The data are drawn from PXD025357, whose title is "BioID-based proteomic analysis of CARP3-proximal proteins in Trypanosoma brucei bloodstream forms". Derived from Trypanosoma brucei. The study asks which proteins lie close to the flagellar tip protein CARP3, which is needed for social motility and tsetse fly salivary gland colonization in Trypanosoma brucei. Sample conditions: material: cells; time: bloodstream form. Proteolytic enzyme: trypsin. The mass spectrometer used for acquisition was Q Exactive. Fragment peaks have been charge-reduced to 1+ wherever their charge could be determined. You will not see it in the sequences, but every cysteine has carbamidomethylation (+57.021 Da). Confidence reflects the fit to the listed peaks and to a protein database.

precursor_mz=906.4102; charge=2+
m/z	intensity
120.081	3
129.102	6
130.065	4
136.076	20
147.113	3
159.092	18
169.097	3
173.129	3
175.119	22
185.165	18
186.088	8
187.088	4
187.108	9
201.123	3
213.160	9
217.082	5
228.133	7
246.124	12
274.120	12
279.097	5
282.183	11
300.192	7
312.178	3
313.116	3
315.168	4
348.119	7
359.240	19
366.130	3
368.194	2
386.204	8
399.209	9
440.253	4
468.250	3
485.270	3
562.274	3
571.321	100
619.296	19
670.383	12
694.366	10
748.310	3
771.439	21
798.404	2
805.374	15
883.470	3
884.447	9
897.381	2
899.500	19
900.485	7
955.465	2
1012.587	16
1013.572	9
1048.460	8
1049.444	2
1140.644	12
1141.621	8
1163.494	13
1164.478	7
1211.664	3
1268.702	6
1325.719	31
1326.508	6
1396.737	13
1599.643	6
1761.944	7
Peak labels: {"175.12": "y(1) +R", "312.18": "y(2) +H", "399.21": "y(3) +S", "562.27": "y(4) +Y", "619.30": "y(5) +G", "805.37": "y(6) +W", "1048.46": "y(8) +NE", "1163.49": "y(9) +D", "213.16": "b(2) +IV", "300.19": "b(3) +S", "748.31": "y(11)-NH3++", "282.18": "b(3)-H2O", "185.17": "a(2)", "136.08": "immonium Y", "159.09": "immonium W"}
Ranked matches:
  IVSWYDNEWGYSHR | 99%
Molecular formula: C84H110N22O24 | Bonds covered: 10 of 13 | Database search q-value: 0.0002